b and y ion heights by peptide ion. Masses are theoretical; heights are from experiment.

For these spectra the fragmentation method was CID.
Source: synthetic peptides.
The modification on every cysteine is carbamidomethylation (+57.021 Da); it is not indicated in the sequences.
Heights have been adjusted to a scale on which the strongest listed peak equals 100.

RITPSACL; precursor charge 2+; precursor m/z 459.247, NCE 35
[132.102, 3] "y1"
[270.192, 4] "b2"
[278.166, 1] "b5^2+"
[292.133, 43] "y2"
[313.685, 15] "b6^2+"
[363.170, 6] "y3"
[371.240, 62] "b3"
[393.700, 100] "b7^2+"
[450.202, 60] "y4"
[468.293, 1] "b4"
[547.254, 62] "y5"
[555.325, 11] "b5"
[626.362, 66] "b6"
[648.302, 4] "y6"
[761.386, 1] "y7"
[786.393, 68] "b7"

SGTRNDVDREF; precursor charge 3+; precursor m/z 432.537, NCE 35
[145.061, 2] "b2"
[166.086, 2] "y1"
[201.608, 1] "b4^2+"
[246.108, 1] "b3"
[258.630, 1] "b5^2+"
[283.632, 2] "y4^2+"
[295.129, 1] "y2"
[316.143, 8] "b6^2+"
[333.166, 6] "y5^2+"
[365.678, 22] "b7^2+"
[390.680, 1] "y6^2+"
[402.210, 1] "b4"
[423.191, 2] "b8^2+"
[447.701, 1] "y7^2+"
[451.230, 4] "y3"
[501.242, 1] "b9^2+"
[516.253, 1] "b5"
[525.752, 4] "y8^2+"
[566.257, 100] "y4"
[576.276, 15] "y9^2+"
[604.786, 5] "y10^2+"
[631.279, 8] "b6"
[665.325, 7] "y5"
[730.348, 1] "b7"
[780.352, 1] "y6"
[845.375, 1] "b8"
[894.395, 1] "y7"

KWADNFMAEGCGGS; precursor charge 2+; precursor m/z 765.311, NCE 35
[220.093, 1] "y3"
[315.182, 3] "b2"
[380.123, 6] "y4"
[386.219, 9] "b3"
[437.145, 37] "y5"
[447.202, 1] "b7^2+"
[501.246, 8] "b4"
[547.242, 8] "b9^2+"
[566.188, 33] "y6"
[575.753, 4] "b10^2+"
[615.289, 9] "b5"
[637.225, 63] "y7"
[684.279, 13] "b12^2+"
[712.790, 62] "b13^2+"
[768.265, 1] "y8"
[893.397, 62] "b7"
[915.333, 10] "y9"
[964.435, 57] "b8"
[1029.376, 6] "y10"
[1093.477, 100] "b9"
[1144.403, 7] "y11"
[1150.499, 10] "b10"
[1215.441, 5] "y12"
[1310.529, 19] "b11"
[1367.551, 3] "b12"
[1401.520, 2] "y13"

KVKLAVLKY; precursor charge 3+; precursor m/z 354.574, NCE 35
[178.636, 1] "b3^2+"
[182.081, 58] "y1"
[228.171, 13] "b2"
[261.668, 62] "y4^2+"
[270.697, 14] "b5^2+"
[310.176, 26] "y2"
[320.231, 20] "b6^2+"
[353.729, 1] "y6^2+"
[356.266, 1] "b3"
[376.773, 6] "b7^2+"
[417.776, 22] "y7^2+"
[423.260, 100] "y3"
[467.310, 97] "y8^2+"
[469.350, 5] "b4"
[522.329, 63] "y4"
[540.387, 6] "b5"
[593.366, 19] "y5"
[639.455, 3] "b6"
[706.450, 9] "y6"
[752.539, 10] "b7"
[834.545, 1] "y7"